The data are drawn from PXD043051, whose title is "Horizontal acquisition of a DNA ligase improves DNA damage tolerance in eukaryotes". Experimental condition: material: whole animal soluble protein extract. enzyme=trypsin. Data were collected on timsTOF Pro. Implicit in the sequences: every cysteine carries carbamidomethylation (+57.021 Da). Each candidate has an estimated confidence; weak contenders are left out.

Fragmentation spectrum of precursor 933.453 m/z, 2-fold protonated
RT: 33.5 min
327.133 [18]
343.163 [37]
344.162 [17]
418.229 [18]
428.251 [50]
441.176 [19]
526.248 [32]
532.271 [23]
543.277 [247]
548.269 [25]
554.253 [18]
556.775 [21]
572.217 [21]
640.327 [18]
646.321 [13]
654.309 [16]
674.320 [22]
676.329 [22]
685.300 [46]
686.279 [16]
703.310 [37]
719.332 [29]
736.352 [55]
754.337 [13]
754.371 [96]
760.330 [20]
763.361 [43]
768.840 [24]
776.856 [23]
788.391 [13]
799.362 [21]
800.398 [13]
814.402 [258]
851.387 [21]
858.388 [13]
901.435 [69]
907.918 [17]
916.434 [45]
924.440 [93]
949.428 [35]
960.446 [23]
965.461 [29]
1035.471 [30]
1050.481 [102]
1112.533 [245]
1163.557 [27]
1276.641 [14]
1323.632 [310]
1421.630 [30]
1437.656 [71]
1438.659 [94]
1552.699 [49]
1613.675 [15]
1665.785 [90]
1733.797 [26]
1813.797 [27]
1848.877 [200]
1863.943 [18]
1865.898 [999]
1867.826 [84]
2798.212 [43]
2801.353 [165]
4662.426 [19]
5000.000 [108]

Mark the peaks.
{"327.13": "internal NDP", "343.16": "internal LND", "418.23": "y4+", "428.25": "b4+", "441.18": "internal NDPN", "526.25": "b5-NH3+", "532.27": "y5+", "543.28": "b5+", "556.78": "y11++", "640.33": "b6+", "646.32": "y6+", "736.35": "b7-H2O+", "754.37": "b7+", "776.86": "y15++", "814.40": "y8+", "901.44": "y9+", "924.44": "p-H2O++", "965.46": "b9+", "1035.47": "b10-NH3+", "1112.53": "y11+", "1323.63": "y13+", "1421.63": "y14-NH3+", "1438.66": "y14+", "1552.70": "y15+", "1665.79": "y16+", "1865.90": "p+"}

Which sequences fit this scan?
SLLNDPNPNSPANNEAAK
Posterior probability: 0.99

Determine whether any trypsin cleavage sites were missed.
No site was missed.

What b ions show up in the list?
b4, b5, b6, b7 and b9.

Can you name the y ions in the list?
y4, y5, y6, y8, y9, y11, y13, y14, y15 and y16.

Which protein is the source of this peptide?
UBC core domain-containing protein (EDS130_LOCUS17454, A0A814KEU2, Adineta ricciae), residues 113 to 130 (other genes whose proteins hold it: 9).